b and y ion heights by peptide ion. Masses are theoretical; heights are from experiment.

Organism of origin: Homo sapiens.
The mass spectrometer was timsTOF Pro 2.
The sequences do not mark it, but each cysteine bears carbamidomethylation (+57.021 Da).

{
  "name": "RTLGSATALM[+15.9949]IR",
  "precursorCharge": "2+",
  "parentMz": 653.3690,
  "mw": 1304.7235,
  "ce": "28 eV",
  "peak_list": [[371.240, 487, "b3"], [428.262, 620, "b4"], [515.294, 897, "b5"], [548.323, 999, "y4"], [791.444, 415, "y7"], [878.476, 856, "y8"], [935.498, 727, "y9"], [1131.619, 261, "b11"]]
}

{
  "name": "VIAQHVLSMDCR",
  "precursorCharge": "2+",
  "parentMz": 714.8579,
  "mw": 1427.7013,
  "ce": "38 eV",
  "peak_list": [[335.150, 999, "y2"], [450.177, 159, "y3"], [549.314, 582, "b5"], [581.217, 539, "y4"], [648.383, 521, "b6"], [668.249, 509, "y5"], [761.467, 539, "b7"], [781.333, 674, "y6"], [848.499, 490, "b8"], [880.402, 662, "y7"], [979.539, 313, "b9"], [1017.460, 595, "y8"], [1094.566, 754, "b10"], [1216.556, 135, "y10"]]
}

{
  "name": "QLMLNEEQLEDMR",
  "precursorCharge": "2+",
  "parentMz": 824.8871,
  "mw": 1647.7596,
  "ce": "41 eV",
  "peak_list": [[242.150, 726, "b2"], [306.159, 744, "y2"], [373.190, 999, "b3"], [421.186, 682, "y3"], [550.229, 695, "y4"], [600.317, 695, "b5"], [663.313, 620, "y5"], [729.360, 335, "b6"], [791.372, 633, "y6"], [858.403, 385, "b7"], [920.414, 502, "y7"], [1049.457, 304, "y8"], [1099.545, 403, "b9"], [1163.500, 459, "y9"], [1276.584, 453, "y10"], [1407.624, 267, "y11"]]
}

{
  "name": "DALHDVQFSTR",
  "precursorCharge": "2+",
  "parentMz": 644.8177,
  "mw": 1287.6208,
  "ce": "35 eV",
  "peak_list": [[437.214, 503, "b4"], [510.267, 380, "y4"], [552.241, 627, "b5"], [638.326, 537, "y5"], [651.310, 438, "b6"], [737.394, 834, "y6"], [779.368, 223, "b7"], [852.421, 603, "y7"], [989.480, 999, "y8"], [1102.564, 677, "y9"], [1173.601, 322, "y10"]]
}

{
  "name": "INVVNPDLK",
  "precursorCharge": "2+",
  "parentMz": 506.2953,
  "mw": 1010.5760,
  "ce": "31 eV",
  "peak_list": [[260.197, 867, "y2"], [327.203, 735, "b3"], [375.224, 553, "y3"], [426.271, 744, "b4"], [540.314, 358, "b5"], [637.367, 455, "b6"], [685.388, 637, "y6"], [752.394, 999, "b7"], [784.456, 529, "y7"], [865.478, 367, "b8"], [898.499, 617, "y8"]]
}

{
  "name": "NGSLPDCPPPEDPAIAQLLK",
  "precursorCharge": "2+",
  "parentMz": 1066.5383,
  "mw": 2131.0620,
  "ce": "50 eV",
  "peak_list": [[372.188, 582, "b4"], [373.281, 886, "y3"], [572.377, 999, "y5"], [584.267, 780, "b6"], [853.551, 695, "y8"], [1194.673, 423, "y11"], [1291.726, 318, "y12"], [1388.778, 794, "y13"]]
}

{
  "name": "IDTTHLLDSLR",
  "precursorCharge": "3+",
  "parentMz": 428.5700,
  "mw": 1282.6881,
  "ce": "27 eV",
  "peak_list": [[375.235, 699, "y3"], [427.248, 368, "y7++"], [477.772, 378, "y8++"], [490.262, 767, "y4"], [568.273, 246, "b5"], [585.809, 418, "y10++"], [603.346, 999, "y5"], [681.357, 271, "b6"], [716.430, 392, "y6"], [853.489, 221, "y7"], [954.537, 335, "y8"]]
}